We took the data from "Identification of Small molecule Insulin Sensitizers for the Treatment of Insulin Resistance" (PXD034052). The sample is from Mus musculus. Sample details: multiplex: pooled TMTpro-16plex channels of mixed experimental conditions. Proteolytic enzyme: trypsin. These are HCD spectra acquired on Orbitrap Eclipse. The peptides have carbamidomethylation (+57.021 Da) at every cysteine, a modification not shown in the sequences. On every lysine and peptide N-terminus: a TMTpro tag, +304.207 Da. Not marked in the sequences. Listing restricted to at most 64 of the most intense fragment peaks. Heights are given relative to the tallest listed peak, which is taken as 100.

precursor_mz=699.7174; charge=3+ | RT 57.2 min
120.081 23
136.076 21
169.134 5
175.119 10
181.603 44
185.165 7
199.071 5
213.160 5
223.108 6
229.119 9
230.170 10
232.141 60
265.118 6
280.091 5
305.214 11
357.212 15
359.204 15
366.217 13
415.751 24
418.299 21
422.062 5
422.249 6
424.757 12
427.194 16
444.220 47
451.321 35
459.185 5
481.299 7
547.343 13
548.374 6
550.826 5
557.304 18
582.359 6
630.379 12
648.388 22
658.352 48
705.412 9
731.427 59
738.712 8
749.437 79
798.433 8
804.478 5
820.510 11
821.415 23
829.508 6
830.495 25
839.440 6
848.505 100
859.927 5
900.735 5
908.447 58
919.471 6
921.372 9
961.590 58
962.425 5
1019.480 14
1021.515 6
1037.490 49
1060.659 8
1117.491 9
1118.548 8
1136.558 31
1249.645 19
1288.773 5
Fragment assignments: [(136.076, "immonium Y"), (175.119, "y1"), (185.165, "internal VL-CO"), (213.160, "internal VL"), (229.119, "internal VE"), (232.141, "y2"), (265.118, "internal YT"), (305.214, "cleaved tag"), (418.299, "b1"), (427.194, "y4-NH3"), (444.220, "y4"), (547.343, "b2"), (557.304, "y5"), (630.379, "b3-H2O"), (648.388, "b3"), (658.352, "y6"), (731.427, "b4-H2O"), (749.437, "b4"), (820.510, "a5"), (821.415, "y7"), (830.495, "b5-H2O"), (848.505, "b5"), (908.447, "y8"), (961.590, "b6"), (1019.480, "y9-H2O"), (1037.490, "y9"), (1060.659, "b7"), (1118.548, "y10-H2O"), (1136.558, "y10"), (1249.645, "y11")]
Assignment: LETTVLVESYTLPDGR - 0.99
Chemical formula: C87[13C]7H154N20[15N]2O31; Theoretical neutral mass: 2096.1326 Da; Explained intensity: 72%; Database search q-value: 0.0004; Protein match: Actin-related protein 2 (Actr2, P61161); Position in protein: 235-250; Observed mass: 2096.130 Da; Specificity: one end was not made by the enzyme